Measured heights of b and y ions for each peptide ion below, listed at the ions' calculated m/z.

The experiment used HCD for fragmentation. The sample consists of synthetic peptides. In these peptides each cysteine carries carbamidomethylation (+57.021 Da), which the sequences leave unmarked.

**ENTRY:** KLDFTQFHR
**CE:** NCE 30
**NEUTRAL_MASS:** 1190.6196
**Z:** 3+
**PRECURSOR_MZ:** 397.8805
#Product m/z	RelativeIntensity	Ion
156.593	80	y2++
175.119	440	y1
230.127	120	y3++
242.186	50	b2
303.168	20	b5++
312.178	579	y2
344.680	130	y5++
357.213	140	b3
418.214	180	y6++
459.246	999	y3
475.728	190	y7++
504.282	140	b4
532.270	150	y8++
587.305	480	y4
605.329	90	b5
688.353	250	y5
733.388	20	b6
835.421	100	y6
950.448	80	y7

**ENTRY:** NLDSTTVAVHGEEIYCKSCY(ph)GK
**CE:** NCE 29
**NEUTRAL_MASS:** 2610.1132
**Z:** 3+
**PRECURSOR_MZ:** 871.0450
#Product m/z	RelativeIntensity	Ion
228.134	549	b2
343.161	220	b3
447.164	100	y3
573.211	70	y8++
629.753	50	y9++
694.227	220	y5
787.307	100	y12++
822.322	60	y6
855.836	480	y13++
905.370	240	y14++
940.889	559	y15++
982.352	140	y7
990.423	330	y16++
1040.947	440	y17++
1091.471	270	y18++
1134.987	529	y19++
1145.416	140	y8
1192.500	999	y20++
1573.606	120	y12

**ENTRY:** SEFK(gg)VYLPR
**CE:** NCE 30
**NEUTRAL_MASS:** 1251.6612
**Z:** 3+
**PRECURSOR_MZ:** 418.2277
#Product m/z	RelativeIntensity	Ion
175.119	480	y1
217.082	360	b2
272.172	589	y2
364.150	40	b3
385.256	370	y3
445.266	30	y6++
518.801	30	y7++
548.319	999	y4
606.288	110	b4
647.388	450	y5
705.357	60	b5
868.420	30	b6
889.525	30	y6

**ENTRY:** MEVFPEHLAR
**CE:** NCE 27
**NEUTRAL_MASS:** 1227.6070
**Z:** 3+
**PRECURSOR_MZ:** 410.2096
#Product m/z	RelativeIntensity	Ion
175.119	40	y1
246.156	50	y2
248.653	110	y4++
261.090	210	b2
313.174	20	y5++
359.240	110	y3
360.159	30	b3
361.701	999	y6++
435.235	380	y7++
484.769	20	y8++
496.299	180	y4
549.291	20	y9++
625.342	100	y5
722.394	539	y6
869.463	70	y7

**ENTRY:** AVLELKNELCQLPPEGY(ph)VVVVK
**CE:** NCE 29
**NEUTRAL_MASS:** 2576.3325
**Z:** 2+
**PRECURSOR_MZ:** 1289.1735
#Product m/z	RelativeIntensity	Ion
147.113	20	y1
171.113	10	b2
246.181	70	y2
284.197	30	b3
345.250	100	y3
413.239	110	b4
444.318	60	y4
526.324	70	b5
543.386	40	y5
654.419	40	b6
768.461	50	b7
843.438	80	y7
897.504	100	b8
1010.588	90	b9
1026.515	40	y17++
1067.518	20	b18++
1069.533	90	y9
1083.057	40	y18++
1166.586	999	y10
1170.619	40	b10
1204.121	20	y20++
1216.121	20	b21++
1279.670	70	y11
1298.677	80	b11
1411.761	410	b12
1508.814	20	b13
1567.759	30	y13
1680.843	20	y14

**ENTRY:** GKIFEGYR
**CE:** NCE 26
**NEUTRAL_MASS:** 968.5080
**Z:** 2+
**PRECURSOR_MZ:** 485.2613
#Product m/z	RelativeIntensity	Ion
175.119	30	y1
186.124	599	b2
299.208	240	b3
392.703	10	y6++
395.204	150	y3
446.276	50	b4
456.751	60	y7++
524.246	210	y4
575.319	30	b5
671.315	979	y5
784.399	999	y6

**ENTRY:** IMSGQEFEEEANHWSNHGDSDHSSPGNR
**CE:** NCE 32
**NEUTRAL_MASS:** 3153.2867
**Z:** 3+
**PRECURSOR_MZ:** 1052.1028
#Product m/z	RelativeIntensity	Ion
175.119	250	y1
245.132	470	b2
332.164	130	b3
377.683	40	y7++
443.236	490	y4
478.713	60	y9++
530.268	250	y5
564.737	70	y11++
617.300	310	y6
633.266	200	y12++
646.286	90	b6
690.288	60	y13++
733.804	140	y14++
754.359	999	y7
826.843	290	y15++
869.386	90	y8
895.373	220	y16++
922.398	50	b8
952.394	170	y17++
956.418	410	y9
987.913	320	y18++
1071.445	70	y10
1099.945	70	b19++
1116.956	280	y20++
1128.466	390	y11
1181.477	300	y21++
1255.011	270	y22++
1265.525	160	y12
1319.532	180	y23++
1379.568	100	y13
1412.072	70	y25++
1455.588	360	y26++
1466.600	180	y14
1652.680	100	y15

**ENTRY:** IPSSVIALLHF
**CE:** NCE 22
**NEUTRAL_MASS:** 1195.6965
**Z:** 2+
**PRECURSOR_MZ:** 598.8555
#Product m/z	RelativeIntensity	Ion
166.086	10	y1
211.144	90	b2
298.176	30	b3
303.145	90	y2
385.208	20	b4
416.229	40	y3
484.277	90	b5
516.316	270	b10++
529.313	40	y4
542.313	999	y10++
597.361	50	b6
600.350	100	y5
668.398	40	b7
713.434	160	y6
781.482	50	b8
812.503	30	y7
894.566	40	b9
899.535	50	y8
986.567	190	y9
1083.620	80	y10

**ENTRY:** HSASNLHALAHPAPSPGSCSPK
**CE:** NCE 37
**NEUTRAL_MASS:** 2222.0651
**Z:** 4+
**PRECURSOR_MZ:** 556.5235
#Product m/z	RelativeIntensity	Ion
147.113	140	y1
225.098	150	b2
244.166	190	y2
331.198	90	y3
366.671	330	y7++
374.180	190	b7++
380.528	180	b11+++
409.699	320	b8++
458.713	40	y9++
466.241	340	b9++
491.228	40	y4
497.210	40	b5
501.759	430	b10++
530.271	30	b16+++
570.289	420	b11++
578.260	90	y5
610.294	240	b6
611.288	30	y12++
614.309	40	y18+++
618.815	40	b12++
635.282	160	y6
654.334	40	b13++
732.334	999	y7
747.353	80	b7
807.396	30	y16++
818.390	50	b8
819.367	210	y8
916.419	599	y9
920.960	180	y18++
931.474	150	b9
987.456	40	y10
1002.512	440	b10
1084.509	50	y11

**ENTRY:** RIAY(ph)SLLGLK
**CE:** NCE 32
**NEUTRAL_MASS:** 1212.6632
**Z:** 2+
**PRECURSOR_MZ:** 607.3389
#Product m/z	RelativeIntensity	Ion
147.113	859	y1
260.197	310	y2
270.192	180	b2
317.218	879	y3
336.149	10	b5++
341.230	40	b3
392.691	60	b6++
430.302	240	y4
449.233	70	b7++
477.744	90	b8++
534.286	10	b9++
543.386	30	y5
584.259	50	b4
630.419	30	y6
671.291	190	b5
784.375	579	b6
873.448	20	y7
897.459	549	b7
944.485	140	y8
954.481	999	b8
1057.569	60	y9
1067.565	509	b9

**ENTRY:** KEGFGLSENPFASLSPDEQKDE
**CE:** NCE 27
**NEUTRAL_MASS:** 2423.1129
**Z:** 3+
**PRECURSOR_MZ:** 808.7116
#Product m/z	RelativeIntensity	Ion
148.060	80	y1
263.087	140	y2
391.182	300	y3
430.685	320	y7++
462.235	60	b4
474.201	240	y8++
481.733	70	b9++
519.241	160	y4
530.259	180	b10++
574.259	40	y10++
603.793	60	b11++
632.340	140	b6
639.312	150	b12++
648.284	140	y5
682.828	140	b13++
719.372	90	b7
731.838	60	y13++
739.370	50	b14++
763.310	100	y6
782.886	60	b15++
848.415	100	b8
860.363	999	y7
947.395	799	y8
962.458	420	b9
1060.479	50	y9
1147.511	150	y10
1148.516	190	y21++
1206.579	40	b11
1218.548	120	y11
1277.616	50	b12